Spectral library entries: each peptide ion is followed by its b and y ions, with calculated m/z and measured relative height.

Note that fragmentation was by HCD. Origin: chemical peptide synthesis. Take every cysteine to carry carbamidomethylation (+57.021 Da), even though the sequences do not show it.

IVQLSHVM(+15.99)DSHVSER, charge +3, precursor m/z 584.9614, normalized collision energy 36
714.353|100% <y6>; 391.194|81% <y3>; 490.262|74% <y4>; 175.119|61% <y1>; 650.291|59% <y11++>; 829.380|58% <y7>; 213.160|57% <b2>; 606.775|57% <y10++>; 976.415|52% <y8>; 341.218|42% <b3>;
706.833|41% <y12++>; 1075.484|36% <y9>; 357.680|35% <y6++>; 627.321|35% <y5>; 314.164|26% <y5++>; 770.862|25% <y13++>; 820.396|20% <y14++>; 538.245|16% <y9++>; 1299.575|14% <y11>

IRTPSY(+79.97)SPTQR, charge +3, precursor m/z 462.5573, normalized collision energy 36
501.278|100% <y4>; 404.225|49% <y3>; 555.325|48% <b5>; 588.310|31% <y5>; 251.143|30% <y4++>; 371.240|29% <b3>; 175.119|27% <y1>; 270.192|18% <b2>; 303.178|18% <y2>; 798.355|11% <b6>;
831.340|7% <y6>; 885.387|6% <b7>; 918.372|4% <y7>; 468.293|3% <b4>; 636.790|3% <y10++>; 294.659|2% <y5++>; 399.681|2% <b6++>; 508.216|2% <y8++>

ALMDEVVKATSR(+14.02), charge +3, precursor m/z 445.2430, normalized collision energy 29
575.300|100% <y10++>; 509.780|28% <y9++>; 675.415|23% <y6>; 448.251|18% <y4>; 185.128|16% <b2>; 452.267|14% <y8++>; 631.842|9% <y11++>; 774.483|6% <y7>; 377.214|5% <y3>; 387.745|5% <y7++>;
189.135|4% <y1>; 1018.553|4% <y9>; 903.526|3% <y8>; 288.677|1% <y5++>; 338.211|1% <y6++>

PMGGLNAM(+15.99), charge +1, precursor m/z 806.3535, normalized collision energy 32
456.228|100% <b5>; 343.143|95% <b4>; 641.308|86% <b7>; 570.270|72% <b6>; 237.090|63% <y2>; 166.053|58% <y1>; 286.122|46% <b3>; 229.101|45% <b2>; 351.133|27% <y3>; 578.260|23% <y6>

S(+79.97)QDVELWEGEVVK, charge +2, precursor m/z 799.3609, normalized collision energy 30
1088.562|100% <y9>; 846.436|68% <y7>; 959.520|55% <y8>; 1187.631|37% <y10>; 660.356|36% <y6>; 531.314|27% <y5>; 1302.658|25% <y11>; 147.113|15% <y1>; 246.181|12% <y2>; 411.091|12% <b3>;
345.250|10% <y3>